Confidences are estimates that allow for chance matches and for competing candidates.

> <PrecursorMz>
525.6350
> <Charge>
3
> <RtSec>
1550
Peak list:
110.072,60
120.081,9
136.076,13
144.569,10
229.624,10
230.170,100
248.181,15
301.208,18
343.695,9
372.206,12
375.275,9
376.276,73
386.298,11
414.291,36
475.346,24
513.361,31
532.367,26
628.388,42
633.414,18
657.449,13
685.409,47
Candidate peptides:
#1 (tmt)-ALVDGPC(cam)TGVK(tmt) - 99%
Matched intensity: 73%
Bond coverage: 9 of 10
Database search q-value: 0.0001
Protein: Large ribosomal subunit protein eL14 (rpl14, Q6DRN7)
Protein's organism: Danio rerio
Precursor neutral mass: 1573.883 Da
Ions assigned:
y1	376.276
y2	475.346
y3	532.367
y4	633.414
b1	301.208
b2	414.291
b3	513.361
b4	628.388
b5	685.409
a2	386.298
whole tag	230.170

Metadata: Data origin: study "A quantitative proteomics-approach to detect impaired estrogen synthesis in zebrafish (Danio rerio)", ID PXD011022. The sample material stems from Danio rerio. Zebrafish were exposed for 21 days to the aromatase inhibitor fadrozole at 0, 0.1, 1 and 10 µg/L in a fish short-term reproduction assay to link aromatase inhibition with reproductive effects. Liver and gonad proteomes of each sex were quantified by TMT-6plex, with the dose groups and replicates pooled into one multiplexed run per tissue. Experimental condition: material: liver; time: 21 days exposure. Proteolysis: trypsin. The measurements were made on Q Exactive.